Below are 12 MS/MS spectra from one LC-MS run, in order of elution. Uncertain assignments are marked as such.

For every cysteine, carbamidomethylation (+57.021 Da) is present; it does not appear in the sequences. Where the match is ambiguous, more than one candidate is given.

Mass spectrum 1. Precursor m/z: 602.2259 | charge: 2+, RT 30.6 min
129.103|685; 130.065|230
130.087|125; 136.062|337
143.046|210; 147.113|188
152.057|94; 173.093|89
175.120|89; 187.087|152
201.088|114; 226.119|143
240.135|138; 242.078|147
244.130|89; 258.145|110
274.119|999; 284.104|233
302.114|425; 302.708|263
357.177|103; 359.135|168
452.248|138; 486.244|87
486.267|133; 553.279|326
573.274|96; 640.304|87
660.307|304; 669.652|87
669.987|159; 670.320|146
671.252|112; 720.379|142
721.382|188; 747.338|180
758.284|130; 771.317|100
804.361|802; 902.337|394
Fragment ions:
| m/z | ion |
|---|---|
| 175.12 | y1 +R |
| 671.25 | y6 |
| 758.28 | y7 +S |
| 902.34 | y9 +GS |
| 302.11 | b2 +DW |
| 359.14 | b3 +G |
| 486.24 | y5-H3PO4 |
| 573.27 | y6-H3PO4 |
| 660.31 | y7-H3PO4 |
| 747.34 | y8-H3PO4 |
| 804.36 | y9-H3PO4 |
| 284.10 | b2-H2O |
| 274.12 | a2 |
Peptide call: DWGSSSGS[Phospho]QGR
Conf.: probable, 85%
Alternatives: DWGSSS[Phospho]GSQGR, unlikely, 10%
The doubt is over which residue is modified.
Molecular formula: C44H67N16O22P | Monoisotopic mass: 1202.4353 Da | Mass error: +1.6 ppm | Bond coverage: 5 of 10 | Protein: Disks large homolog 4 (DLG4, P78352) | Location: 506-516 | Observed mass: 1202.437 Da

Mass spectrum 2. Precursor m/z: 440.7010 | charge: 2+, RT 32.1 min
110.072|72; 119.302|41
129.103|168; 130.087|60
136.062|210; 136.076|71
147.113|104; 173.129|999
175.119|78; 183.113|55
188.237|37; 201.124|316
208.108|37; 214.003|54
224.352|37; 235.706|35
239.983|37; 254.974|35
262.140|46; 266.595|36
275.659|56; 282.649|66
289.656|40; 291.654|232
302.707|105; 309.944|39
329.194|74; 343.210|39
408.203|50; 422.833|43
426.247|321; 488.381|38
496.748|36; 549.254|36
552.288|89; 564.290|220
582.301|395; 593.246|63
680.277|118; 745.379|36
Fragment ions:
| m/z | ion |
|---|---|
| 175.12 | y1 +R |
| 329.19 | y3 +PG |
| 426.25 | y4 +P |
| 593.25 | y5 +S[Phospho] |
| 680.28 | y6 +S |
| 201.12 | b2 +SL |
| 582.30 | y6-H3PO4 |
| 291.65 | y6-H3PO4 2+ |
| 183.11 | b2-H2O |
| 173.13 | a2 |
Peptide call: SLSS[Phospho]PPGR
Conf.: confident, 98%
Alternatives: none close
Molecular formula: C33H58N11O15P | Monoisotopic mass: 879.3851 Da | Mass error: +2.6 ppm | Bond coverage: 5 of 7 | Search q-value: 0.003 | Protein: von Willebrand factor A domain-containing protein 5B2 (VWA5B2, Q8N398) | Location: 755-762 | Observed mass: 879.387 Da

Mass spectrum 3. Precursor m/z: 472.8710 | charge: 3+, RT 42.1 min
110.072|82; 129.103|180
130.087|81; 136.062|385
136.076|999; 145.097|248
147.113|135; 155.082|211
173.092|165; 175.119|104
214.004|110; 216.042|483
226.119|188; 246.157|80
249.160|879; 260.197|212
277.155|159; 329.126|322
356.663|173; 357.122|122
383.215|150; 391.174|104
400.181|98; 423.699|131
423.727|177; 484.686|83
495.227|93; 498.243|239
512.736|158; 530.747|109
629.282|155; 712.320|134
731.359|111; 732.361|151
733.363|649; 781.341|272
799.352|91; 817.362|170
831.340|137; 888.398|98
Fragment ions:
| m/z | ion |
|---|---|
| 175.12 | y1 +R |
| 246.16 | y2 +A |
| 383.22 | y3 +H |
| 498.24 | y4 +D |
| 629.28 | y5 +M |
| 817.36 | y7 +ST |
| 888.40 | y8 +A |
| 495.23 | y9 2+ +T |
| 530.75 | y10 2+ +A |
| 357.12 | b2 +Y[Phospho]L |
| 712.32 | y6-H2O |
| 356.66 | y6-H2O 2+ |
| 799.35 | y7-H2O |
| 400.18 | y7-H2O 2+ |
| 216.04 | a1 |
| 329.13 | a2 |
| 145.10 | int. AT-CO |
| 155.08 | int. AT-H2O |
| 173.09 | int. AT |
| 110.07 | immonium H |
| 136.08 | immonium Y |
Peptide call: Y[Phospho]LATASTMDHAR
Conf.: possible, 55%
Alternatives: YLATAST[Phospho]MDHAR, possible, 40%
The doubt is over which residue is modified.
Protein: Myelin basic protein (MBP, P02686) | Location: 148-159 | Observed mass: 1415.591 Da

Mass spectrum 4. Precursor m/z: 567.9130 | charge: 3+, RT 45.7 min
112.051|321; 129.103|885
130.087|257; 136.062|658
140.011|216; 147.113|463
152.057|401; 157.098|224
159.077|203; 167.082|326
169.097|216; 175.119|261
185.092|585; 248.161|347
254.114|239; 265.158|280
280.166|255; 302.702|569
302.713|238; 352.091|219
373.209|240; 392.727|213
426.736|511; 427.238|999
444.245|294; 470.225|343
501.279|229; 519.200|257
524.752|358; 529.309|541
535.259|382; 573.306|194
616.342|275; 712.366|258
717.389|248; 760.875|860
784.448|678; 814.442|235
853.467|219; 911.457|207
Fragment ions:
| m/z | ion |
|---|---|
| 175.12 | y1 +R |
| 529.31 | y5 |
| 265.16 | y5 2+ |
| 616.34 | y6 +S |
| 717.39 | y7 +T |
| 814.44 | y8 +P |
| 519.20 | b5-H2O |
| 535.26 | precursor-H3PO4 3+ |
Peptide call: SGKS[Phospho]PSPS[Phospho]PTSPGSLR
Conf.: unlikely, 25%
Alternatives: SGKSPS[Phospho]PS[Phospho]PTSPGSLR, unlikely, 25%; SGKS[Phospho]PS[Phospho]PSPTSPGSLR, unlikely, 25%; S[Phospho]GKSPSPS[Phospho]PTSPGSLR, unlikely, 5%
The doubt is over which residue is modified.
Observed mass: 1700.717 Da

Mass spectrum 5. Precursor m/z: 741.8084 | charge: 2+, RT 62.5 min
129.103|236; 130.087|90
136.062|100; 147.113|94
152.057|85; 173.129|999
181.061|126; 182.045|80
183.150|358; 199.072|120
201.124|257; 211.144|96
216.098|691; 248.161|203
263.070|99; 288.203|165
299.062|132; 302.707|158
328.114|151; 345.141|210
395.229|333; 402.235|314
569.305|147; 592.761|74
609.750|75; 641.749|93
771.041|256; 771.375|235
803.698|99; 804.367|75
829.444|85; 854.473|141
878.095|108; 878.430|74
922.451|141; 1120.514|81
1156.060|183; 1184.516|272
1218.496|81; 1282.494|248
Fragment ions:
| m/z | ion |
|---|---|
| 147.11 | y1 +K |
| 248.16 | y2 +T |
| 395.23 | y3 +F |
| 1282.49 | y10 |
| 641.75 | y10 2+ |
| 201.12 | b2 +TV |
| 129.10 | y1-H2O |
| 130.09 | y1-NH3 |
| 922.45 | y8-H3PO4 |
| 1184.52 | y10-H3PO4 |
| 1218.50 | y10-CH4SO |
| 592.76 | y10-H3PO4 2+ |
| 609.75 | y10-CH4SO 2+ |
| 173.13 | a2 |
Peptide call: TVDM[Oxidation]EST[Phospho]EVFTK
Conf.: possible, 60%
Alternatives: TVDM[Oxidation]ES[Phospho]TEVFTK, possible, 40%
The doubt is over which residue is modified.
Protein: Alpha-S2-casein (CSN1S2, P02663) | Location: 153-164 | Observed mass: 1481.602 Da

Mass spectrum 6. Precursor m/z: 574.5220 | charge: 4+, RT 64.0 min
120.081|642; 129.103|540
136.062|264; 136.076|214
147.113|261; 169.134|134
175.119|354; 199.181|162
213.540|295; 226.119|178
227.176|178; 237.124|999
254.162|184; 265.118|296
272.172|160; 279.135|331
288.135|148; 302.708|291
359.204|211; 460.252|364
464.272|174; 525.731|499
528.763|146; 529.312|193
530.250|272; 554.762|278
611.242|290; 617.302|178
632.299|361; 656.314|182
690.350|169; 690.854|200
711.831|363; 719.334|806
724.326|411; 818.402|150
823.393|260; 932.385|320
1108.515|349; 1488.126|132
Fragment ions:
| m/z | ion |
|---|---|
| 175.12 | y1 +R |
| 272.17 | y2 +P |
| 359.20 | y3 +S |
| 460.25 | y4 +T |
| 632.30 | y6 +GD |
| 719.33 | y7 +S |
| 818.40 | y8 +V |
| 611.24 | b6 |
| 724.33 | b7 +I |
| 823.39 | b8 +V |
| 254.16 | y2-H2O |
| 279.14 | y5-H2O 2+ |
| 690.35 | b13-H3PO4 2+ |
| 136.08 | immonium Y |
| 690.85 | b13-H3PO4 2+ isotope |
Peptide call: TDHGAEIVYKS[Phospho]PVVSGDTSPR
Conf.: confident, 98%
Alternatives: none close
Molecular formula: C95H152N27O37P | Monoisotopic mass: 2294.0580 Da | Mass error: +0.4 ppm | Bond coverage: 10 of 20 | Protein: Microtubule-associated protein tau (MAPT, P10636) | Location: 703-723 | Observed mass: 2294.059 Da

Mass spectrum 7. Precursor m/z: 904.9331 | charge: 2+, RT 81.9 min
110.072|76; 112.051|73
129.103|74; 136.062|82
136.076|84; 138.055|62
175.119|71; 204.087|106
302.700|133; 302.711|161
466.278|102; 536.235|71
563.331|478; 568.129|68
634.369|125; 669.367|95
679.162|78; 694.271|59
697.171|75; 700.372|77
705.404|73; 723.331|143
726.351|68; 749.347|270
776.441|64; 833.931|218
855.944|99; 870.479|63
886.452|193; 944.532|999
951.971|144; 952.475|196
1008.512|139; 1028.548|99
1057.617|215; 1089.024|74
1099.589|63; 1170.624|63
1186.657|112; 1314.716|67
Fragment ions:
| m/z | ion |
|---|---|
| 175.12 | y1 +R |
| 466.28 | y4 +PPP |
| 563.33 | y5 +P |
| 634.37 | y6 +A |
| 705.40 | y7 +A |
| 776.44 | y8 +A |
| 944.53 | y10 +PA |
| 1057.62 | y11 +L |
| 1186.66 | y12 +E |
| 1314.72 | y13 +Q |
| 855.94 | precursor-H3PO4 2+ |
Peptide call: TS[Phospho]PEQELPAAAAPPPPR
Conf.: probable, 90%
Alternatives: T[Phospho]SPEQELPAAAAPPPPR, unlikely, 10%
The doubt is over which residue is modified.
Molecular formula: C76H122N21O28P | Monoisotopic mass: 1807.8506 Da | Mass error: +0.6 ppm | Bond coverage: 10 of 16 | Protein: Sodium- and chloride-dependent glycine transporter 2 (SLC6A5, Q9Y345) | Location: 34-50 | Observed mass: 1807.852 Da

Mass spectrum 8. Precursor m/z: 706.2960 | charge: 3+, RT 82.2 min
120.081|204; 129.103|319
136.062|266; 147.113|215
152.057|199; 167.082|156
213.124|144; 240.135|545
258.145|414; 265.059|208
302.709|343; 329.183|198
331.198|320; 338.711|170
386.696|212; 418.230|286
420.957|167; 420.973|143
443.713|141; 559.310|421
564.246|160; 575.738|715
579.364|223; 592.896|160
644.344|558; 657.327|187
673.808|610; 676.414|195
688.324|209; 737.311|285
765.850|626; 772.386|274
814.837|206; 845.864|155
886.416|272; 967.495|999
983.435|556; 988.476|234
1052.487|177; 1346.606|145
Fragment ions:
| m/z | ion |
|---|---|
| 147.11 | y1 +K |
| 331.20 | y3 +PS |
| 418.23 | y4 +S |
| 772.39 | y7 +PQE |
| 386.70 | y7 2+ |
| 814.84 | y14 2+ |
| 258.15 | b3 +GSL |
| 329.18 | b4 +A |
| 129.10 | y1-H2O |
| 657.33 | y6-H2O |
| 988.48 | y9-H3PO4 |
| 1346.61 | y12-H3PO4 |
| 673.81 | y12-H3PO4 2+ |
| 765.85 | y14-H3PO4 2+ |
| 845.86 | y15-H3PO4 2+ |
| 240.14 | b3-H2O |
| 265.06 | int. S[Phospho]P |
| 120.08 | immonium F |
Peptide call: GSLACPSPTCFS[Phospho]PQESPSK
Conf.: confident, 98%
Alternatives: none close
Molecular formula: C85H134N23O34PS2 | Monoisotopic mass: 2115.8643 Da | Mass error: +0.9 ppm | Bond coverage: 7 of 18 | Protein: G protein-regulated inducer of neurite outgrowth 1 (GPRIN1, Q7Z2K8) | Location: 89-107 | Observed mass: 2115.866 Da

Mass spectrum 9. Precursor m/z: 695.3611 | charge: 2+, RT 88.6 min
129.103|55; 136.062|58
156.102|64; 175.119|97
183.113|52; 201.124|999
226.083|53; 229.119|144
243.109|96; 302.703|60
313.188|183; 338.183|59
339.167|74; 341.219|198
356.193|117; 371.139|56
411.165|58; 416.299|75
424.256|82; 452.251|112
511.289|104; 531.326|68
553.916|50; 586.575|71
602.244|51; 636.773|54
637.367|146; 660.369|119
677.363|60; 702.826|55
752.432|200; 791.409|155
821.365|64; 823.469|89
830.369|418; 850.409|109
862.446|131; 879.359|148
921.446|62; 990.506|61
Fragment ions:
| m/z | ion |
|---|---|
| 411.17 | y3 +PS[Phospho]K |
| 850.41 | y7 |
| 921.45 | y8 +A |
| 243.11 | b2 +QN |
| 356.19 | b3 +L |
| 637.37 | b6 +LAP |
| 129.10 | y1-H2O |
| 313.19 | y3-H3PO4 |
| 752.43 | y7-H3PO4 |
| 823.47 | y8-H3PO4 |
| 226.08 | b2-NH3 |
| 338.18 | b3-H2O |
| 339.17 | b3-NH3 |
| 452.25 | b4-NH3 |
| 341.22 | int. NLL |
Peptide call: QNLLAPQTLPS[Phospho]K
Conf.: confident, 99%
Alternatives: none close
Molecular formula: C58H101N16O21P | Monoisotopic mass: 1388.7065 Da | Mass error: +0.8 ppm | Bond coverage: 6 of 11 | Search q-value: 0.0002 | Protein: Isoform 2 of Osteopontin (SPP1, P10451-5) | Location: 52-63 | Observed mass: 1388.708 Da

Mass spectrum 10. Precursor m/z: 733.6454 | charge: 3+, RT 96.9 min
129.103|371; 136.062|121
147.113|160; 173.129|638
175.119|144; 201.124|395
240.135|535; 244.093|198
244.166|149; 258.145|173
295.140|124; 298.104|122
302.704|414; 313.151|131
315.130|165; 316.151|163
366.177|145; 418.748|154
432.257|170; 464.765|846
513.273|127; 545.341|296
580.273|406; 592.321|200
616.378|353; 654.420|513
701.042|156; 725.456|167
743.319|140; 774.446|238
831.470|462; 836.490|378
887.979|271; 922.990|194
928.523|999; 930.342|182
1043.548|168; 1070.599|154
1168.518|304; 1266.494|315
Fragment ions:
| m/z | ion |
|---|---|
| 175.12 | y1 +R |
| 432.26 | y4 +VSA |
| 545.34 | y5 +L |
| 616.38 | y6 +A |
| 774.45 | y8 +GT |
| 831.47 | y9 +G |
| 928.52 | y10 +P |
| 464.77 | y10 2+ |
| 1043.55 | y11 +D |
| 513.27 | y11-H2O 2+ |
| 930.34 | b9-H3PO4 |
| 240.14 | int. PAA |
| 258.15 | int. VSA |
| 313.15 | int. PGGT |
| 315.13 | int. AQD |
| 580.27 | int. PPAAQD |
Peptide call: EMS[Phospho]PS[Phospho]PPAAQDPGGTALVSAR
Conf.: probable, 90%
Alternatives: none close
Molecular formula: C85H141N25O37P2S | Monoisotopic mass: 2197.9116 Da | Mass error: +1.3 ppm | Bond coverage: 8 of 20 | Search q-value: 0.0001 | Protein: Centrosomal protein of 170 kDa protein B (CEP170B, Q9Y4F5) | Location: 984-1004 | Observed mass: 2197.914 Da

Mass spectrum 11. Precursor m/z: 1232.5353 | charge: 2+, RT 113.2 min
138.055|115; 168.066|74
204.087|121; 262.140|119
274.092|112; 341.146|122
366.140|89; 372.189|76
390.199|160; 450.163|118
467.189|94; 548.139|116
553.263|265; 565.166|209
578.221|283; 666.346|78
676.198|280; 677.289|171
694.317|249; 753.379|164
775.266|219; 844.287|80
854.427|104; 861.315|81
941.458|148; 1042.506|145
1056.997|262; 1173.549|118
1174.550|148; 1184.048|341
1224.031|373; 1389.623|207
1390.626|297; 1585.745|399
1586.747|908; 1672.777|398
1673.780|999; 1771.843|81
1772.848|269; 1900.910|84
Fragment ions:
| m/z | ion |
|---|---|
| 262.14 | y2 +DK |
| 390.20 | y3 +Q |
| 553.26 | y4 +Y |
| 666.35 | y5 +L |
| 753.38 | y6 +S |
| 854.43 | y7 +T |
| 941.46 | y8 +S |
| 1042.51 | y9 +T |
| 1173.55 | y10 +M |
| 1389.62 | y12 +SE |
| 1585.75 | y14 +PV |
| 1672.78 | y15 +S |
| 1771.84 | y16 +V |
| 565.17 | b5 |
| 372.19 | y3-H2O |
| 467.19 | b5-H3PO4 |
| 548.14 | b5-NH3 |
| 676.20 | b6-NH3 |
| 694.32 | b7-H3PO4 |
| 775.27 | b7-NH3 |
| 861.32 | b8-H2O |
| 1224.03 | precursor-NH3 2+ |
| 341.15 | int. PDQ |
| 1174.55 | y10 isotope |
| 1390.63 | y12 isotope |
Peptide call: QGS[Phospho]PDQVSPVSEMTSTSLYQDK
Conf.: confident, 99%
Alternatives: none close
Molecular formula: C99H159N26O43PS | Monoisotopic mass: 2463.0513 Da | Mass error: +1.9 ppm | Bond coverage: 14 of 21 | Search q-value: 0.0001 | Protein: Microtubule-associated protein 1B (MAP1B, P46821) | Location: 1436-1457 | Observed mass: 2463.056 Da

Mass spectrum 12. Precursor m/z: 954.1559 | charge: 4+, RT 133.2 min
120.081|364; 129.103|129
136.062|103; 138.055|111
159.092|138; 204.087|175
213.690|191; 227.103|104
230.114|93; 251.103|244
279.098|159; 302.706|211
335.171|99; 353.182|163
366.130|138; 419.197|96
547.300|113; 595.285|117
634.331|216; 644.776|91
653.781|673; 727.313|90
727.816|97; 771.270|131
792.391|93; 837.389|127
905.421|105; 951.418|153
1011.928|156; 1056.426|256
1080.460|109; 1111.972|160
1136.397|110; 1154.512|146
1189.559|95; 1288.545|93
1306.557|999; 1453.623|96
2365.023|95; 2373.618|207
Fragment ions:
| m/z | ion |
|---|---|
| 547.30 | y4 |
| 634.33 | y5 +S |
| 951.42 | y8 +DSD |
| 1080.46 | y9 +E |
| 1306.56 | y11 +PE |
| 653.78 | y11 2+ |
| 1453.62 | y12 +F |
| 727.31 | y12 2+ |
| 1154.51 | y20 2+ |
| 279.10 | b2 +DY |
| 366.13 | b3 +S |
| 1288.55 | y11-H2O |
| 644.78 | y11-H2O 2+ |
| 1056.43 | b11-H3PO4 |
| 1136.40 | b11-H2O |
| 251.10 | a2 |
| 227.10 | int. PE |
| 230.11 | int. QT |
| 353.18 | int. PPGT |
| 120.08 | immonium F |
| 159.09 | immonium W |
| 727.82 | y12 2+ isotope |
Peptide call: DYSPGDS[Phospho]PPGTPPASPPSSAWQTFPEEDSDSPQFR
Conf.: likely, 80%
Alternatives: DYSPGDSPPGT[Phospho]PPASPPSSAWQTFPEEDSDSPQFR, unlikely, 5%
The doubt is over which residue is modified.
Protein: TBC1 domain family member 4 (TBC1D4, O60343) | Location: 603-637 | Observed mass: 3812.594 Da

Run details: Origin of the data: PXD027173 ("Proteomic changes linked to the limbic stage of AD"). Species: Homo sapiens. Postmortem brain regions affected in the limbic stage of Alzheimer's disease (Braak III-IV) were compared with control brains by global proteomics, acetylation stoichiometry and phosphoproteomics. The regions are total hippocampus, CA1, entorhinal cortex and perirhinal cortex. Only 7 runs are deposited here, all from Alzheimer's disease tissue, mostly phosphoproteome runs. Protease for the digest: trypsin. Mass spectrometer Q Exactive HF, fragmentation HCD.